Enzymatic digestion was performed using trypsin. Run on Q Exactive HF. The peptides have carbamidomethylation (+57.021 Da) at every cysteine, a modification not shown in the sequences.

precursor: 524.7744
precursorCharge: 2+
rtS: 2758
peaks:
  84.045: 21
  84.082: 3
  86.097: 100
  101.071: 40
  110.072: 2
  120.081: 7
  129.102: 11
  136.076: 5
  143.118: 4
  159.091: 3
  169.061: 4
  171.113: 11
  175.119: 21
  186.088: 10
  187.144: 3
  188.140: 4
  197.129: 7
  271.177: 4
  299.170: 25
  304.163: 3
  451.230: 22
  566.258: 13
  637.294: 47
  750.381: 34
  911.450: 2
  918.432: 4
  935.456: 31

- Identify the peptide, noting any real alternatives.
  * IGQIADFER (99%)

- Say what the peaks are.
  immonium E-18 at 84.05, immonium L/I at 86.10, immonium Q at 101.07, immonium F at 120.08, a2 at 143.12, b2 at 171.11, y1 at 175.12, int(GQ) at 186.09, a3 at 271.18, b3 at 299.17, y2 at 304.16, y3 at 451.23, y4 at 566.26, y5 at 637.29, y6 at 750.38, y8-17 at 918.43, y8 at 935.46

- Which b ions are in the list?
  b2 and b3.

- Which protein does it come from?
  Ribose-5-phosphate isomerase (NMQ05_09360, A0ACD4B1J0, Microbacterium maritypicum), residues 143 to 151.